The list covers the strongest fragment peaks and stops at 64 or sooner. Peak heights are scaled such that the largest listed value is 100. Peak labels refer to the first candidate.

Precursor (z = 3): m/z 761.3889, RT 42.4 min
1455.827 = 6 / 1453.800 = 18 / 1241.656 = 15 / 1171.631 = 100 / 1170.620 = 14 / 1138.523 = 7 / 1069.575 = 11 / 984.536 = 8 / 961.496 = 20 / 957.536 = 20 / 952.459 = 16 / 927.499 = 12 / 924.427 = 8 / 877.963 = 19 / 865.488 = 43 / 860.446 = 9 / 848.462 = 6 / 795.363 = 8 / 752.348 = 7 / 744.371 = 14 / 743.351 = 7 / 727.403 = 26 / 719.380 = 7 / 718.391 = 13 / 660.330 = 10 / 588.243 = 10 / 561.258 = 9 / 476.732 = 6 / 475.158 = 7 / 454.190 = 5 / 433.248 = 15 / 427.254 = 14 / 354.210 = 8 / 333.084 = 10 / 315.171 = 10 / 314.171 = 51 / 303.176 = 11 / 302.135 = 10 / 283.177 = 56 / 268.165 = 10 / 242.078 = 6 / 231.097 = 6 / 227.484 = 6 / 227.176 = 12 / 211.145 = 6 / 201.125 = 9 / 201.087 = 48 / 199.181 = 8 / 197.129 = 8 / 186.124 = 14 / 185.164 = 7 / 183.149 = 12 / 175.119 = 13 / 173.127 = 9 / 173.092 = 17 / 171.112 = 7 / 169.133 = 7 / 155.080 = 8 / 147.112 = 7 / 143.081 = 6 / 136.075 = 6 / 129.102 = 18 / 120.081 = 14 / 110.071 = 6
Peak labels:
147.112  y_1
865.488  y_8
433.248  y_8++
1069.575  y_10
1170.620  y_11
1241.656  y_12
143.081  b_2
475.158  b_5
588.243  b_6
129.102  y_1-H2O
848.462  y_8-NH3
924.427  b_10-H2O
110.071  Imm-H
120.081  Imm-F
Likeliest peptide: AAGC[+57.0215]DIPVASVATGFPAAQTHLK
Probability correct: 90%
Modifications: carbamidomethylation on C4
Formula: C100H160N28O31S
Calculated mass: 2281.1525 Da
Error: -3.3 ppm
Intensity explained: 20%
Cleavages seen: 8 of 22
Source protein: Deoxyribose-phosphate aldolase (DERA, Q3T0V9)
Location: 115-137
Observed mass: 2281.145 Da
Order not fixed by the main ion series: G3-D5, P7-V11, G14-F15, P16-L22
Probable second peptide in the scan: AELLVTEAPGKPITVTVEEQR [z=3] - y_1 175.119, b_2 201.087, y_2 303.176, b_3 314.171, b_4 427.254, y_4 561.258, y_5 660.330, y_7 860.446, y_8 961.496, y_10 1171.631, y_13 1453.800

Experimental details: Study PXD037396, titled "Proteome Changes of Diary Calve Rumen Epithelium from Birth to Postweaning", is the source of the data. In terms of species, the sample is from Bos taurus. Peptides were generated by digestion with trypsin. Spectra were recorded on Q Exactive HF using HCD fragmentation.